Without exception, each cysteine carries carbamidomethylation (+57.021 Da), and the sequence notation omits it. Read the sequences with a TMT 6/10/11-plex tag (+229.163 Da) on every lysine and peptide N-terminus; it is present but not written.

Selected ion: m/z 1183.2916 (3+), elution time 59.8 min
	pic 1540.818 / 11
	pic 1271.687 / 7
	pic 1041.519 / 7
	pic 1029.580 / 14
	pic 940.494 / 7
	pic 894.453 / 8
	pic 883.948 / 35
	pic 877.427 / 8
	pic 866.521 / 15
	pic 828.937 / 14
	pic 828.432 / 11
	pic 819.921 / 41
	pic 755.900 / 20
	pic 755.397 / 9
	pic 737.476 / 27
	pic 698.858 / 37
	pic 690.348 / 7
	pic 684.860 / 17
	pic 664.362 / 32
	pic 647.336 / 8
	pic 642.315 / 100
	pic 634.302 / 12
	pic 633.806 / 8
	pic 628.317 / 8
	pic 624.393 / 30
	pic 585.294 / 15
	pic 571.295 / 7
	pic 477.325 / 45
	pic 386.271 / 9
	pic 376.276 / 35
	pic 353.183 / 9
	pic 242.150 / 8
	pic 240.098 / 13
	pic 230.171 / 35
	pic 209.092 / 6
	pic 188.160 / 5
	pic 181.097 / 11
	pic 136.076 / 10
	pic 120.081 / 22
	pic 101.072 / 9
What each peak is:
376.276	y1
477.325	y2
624.393	y3
737.476	y4
866.521	y5
1029.580	y6
1271.687	y9
1540.818	y12
386.271	b1
664.362	b3
894.453	b5
1041.519	b6
585.294	b7++
642.315	b8++
698.858	b9++
755.397	b10++
819.921	b11++
883.948	b12++
940.494	b13++
647.336	b3-NH3
877.427	b5-NH3
633.806	b8-NH3++
690.348	b9-NH3++
242.150	QL internal
101.072	immonium Q
120.081	immonium F
136.076	immonium Y
230.171	tag ion
634.302	b8-NH3++ isotope
Ranked matches:
  RYDTEFQNLLEQLQPTAGNAYELFTK | confident
Formula: C155[13C]8H249N37[15N]2O49
Monoisotopic mass: 3546.8400 Da
Precursor mass error: +3.6 ppm
Explained intensity: 84%
Taxon: Mus musculus
Neutral mass: 3546.853 Da
Order taken from the database: Y2-D3, T4-E5, P15-A17, G18-A20

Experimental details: Sample species: Mus musculus. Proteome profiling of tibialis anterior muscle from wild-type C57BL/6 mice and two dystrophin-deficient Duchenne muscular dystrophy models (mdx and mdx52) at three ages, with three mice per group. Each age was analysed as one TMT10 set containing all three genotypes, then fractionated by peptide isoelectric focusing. Recorded for this sample: strain: C57BL/6 background; material: tibialis anterior muscle; health: mixed: healthy and Duchenne muscular dystrophy models; multiplexed genotypes: wild type, mdx, mdx52 (3 mice each); fraction: IEF fraction 43. Proteolysis was carried out with trypsin. Mass spectrometer: Q Exactive. Fragmentation method: HCD.